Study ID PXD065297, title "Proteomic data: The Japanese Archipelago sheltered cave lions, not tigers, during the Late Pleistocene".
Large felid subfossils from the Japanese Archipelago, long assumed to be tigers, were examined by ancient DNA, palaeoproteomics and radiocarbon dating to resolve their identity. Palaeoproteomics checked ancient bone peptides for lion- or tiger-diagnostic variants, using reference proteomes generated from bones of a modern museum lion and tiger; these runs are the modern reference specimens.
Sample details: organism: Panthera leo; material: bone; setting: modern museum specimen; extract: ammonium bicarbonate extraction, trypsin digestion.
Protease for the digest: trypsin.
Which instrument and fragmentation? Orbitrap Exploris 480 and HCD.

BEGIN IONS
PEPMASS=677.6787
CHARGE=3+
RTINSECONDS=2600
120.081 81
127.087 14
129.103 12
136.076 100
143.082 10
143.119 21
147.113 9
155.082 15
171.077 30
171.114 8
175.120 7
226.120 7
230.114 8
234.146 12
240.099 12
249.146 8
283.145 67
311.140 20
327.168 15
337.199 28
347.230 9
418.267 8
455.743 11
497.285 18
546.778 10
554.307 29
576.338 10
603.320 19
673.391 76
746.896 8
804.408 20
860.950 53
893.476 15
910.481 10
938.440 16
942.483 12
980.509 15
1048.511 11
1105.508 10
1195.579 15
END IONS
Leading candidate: FYLDRN[Deamidated]QLSGYPSAALSK (about even); FYLDRNQ[Deamidated]LSGYPSAALSK (about even)
Precursor neutral mass: 2030.014 Da
Interpreted peaks for the leading candidate:
- immonium Y, 136.08
- immonium F, 120.08
- y7, 673.39
- a2, 283.15
- y16++, 860.95
- y7++, 337.20
- b2, 311.14
- y15++, 804.41
- b7, 938.44
- b10, 1195.58
- y9, 893.48
- y10, 980.51
- int PSAA, 327.17
- y2, 234.15
- y17++, 942.48
- y1-H2O, 129.10
- int AA, 143.08
- y6, 576.34
- y1, 147.11
- y3, 347.23
- int SAA, 230.11
- y4, 418.27
- y14++, 746.90